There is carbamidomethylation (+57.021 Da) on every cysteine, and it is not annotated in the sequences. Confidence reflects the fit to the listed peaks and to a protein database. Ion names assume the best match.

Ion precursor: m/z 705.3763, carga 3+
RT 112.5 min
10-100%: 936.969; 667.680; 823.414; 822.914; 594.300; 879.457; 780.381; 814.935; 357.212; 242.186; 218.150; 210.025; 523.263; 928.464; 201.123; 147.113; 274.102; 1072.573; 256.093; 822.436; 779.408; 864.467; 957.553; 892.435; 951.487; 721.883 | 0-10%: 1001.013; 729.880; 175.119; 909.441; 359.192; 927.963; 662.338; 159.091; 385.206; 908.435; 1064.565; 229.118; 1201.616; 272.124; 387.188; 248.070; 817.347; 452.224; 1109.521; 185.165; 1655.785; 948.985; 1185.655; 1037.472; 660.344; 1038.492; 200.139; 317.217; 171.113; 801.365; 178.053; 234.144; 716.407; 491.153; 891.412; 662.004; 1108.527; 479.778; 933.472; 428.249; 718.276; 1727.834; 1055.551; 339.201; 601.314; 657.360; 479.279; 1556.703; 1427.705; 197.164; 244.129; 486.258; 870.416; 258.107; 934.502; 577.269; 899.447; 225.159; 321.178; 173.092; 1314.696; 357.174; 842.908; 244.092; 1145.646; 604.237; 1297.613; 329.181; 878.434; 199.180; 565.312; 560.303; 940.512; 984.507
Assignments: y16++ (936.969), y17+++ (667.680), y14++ isotope (823.414), y14++ (822.914), y15++ (879.457), b3 (357.212), b2 (242.186), y2 (218.150), y16-NH3++ (928.464), y2-NH3 (201.123), y1 (147.113), y9 (1072.573), y13++ (779.408), y8 (957.553), y12++ (721.883), y17++ (1001.013), y16-H2O++ (927.963), int DL (229.118), b16++ (948.985), y10 (1185.655), y2-H2O (200.139), y3 (317.217), int VA (171.113), y6 (716.407), y8++ isotope (479.778), y4-H2O (428.249), y9-NH3 (1055.551), b3-H2O (339.201), y11++ (657.360), y8++ (479.279), int KD (244.129), int EQ (258.107), b15++ (899.447), b2-NH3 (225.159), int QID (357.174), int DQ (244.092), y5 (560.303), y8-NH3 (940.512), b17++ (984.507)
Plausible peptides:
* IKDLSDEQIDQLRNEVAK (firm, 99%)
Molecular formula: C89H152N26O33; Backbone bonds with an ion: 15 of 17; Source protein: Small ribosomal subunit protein uS13 (rpsM, Q9HWF7); Residues: 45-62; Precursor neutral mass: 2113.107 Da; Stretches of unproven order: Q11-L12, N14-E15

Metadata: The sample material stems from Pseudomonas aeruginosa PAO1. Sample conditions: strain: PAO1; material: cell lysate; medium: iron-starvation medium. Proteins were digested with trypsin. Analysis was carried out on Q Exactive.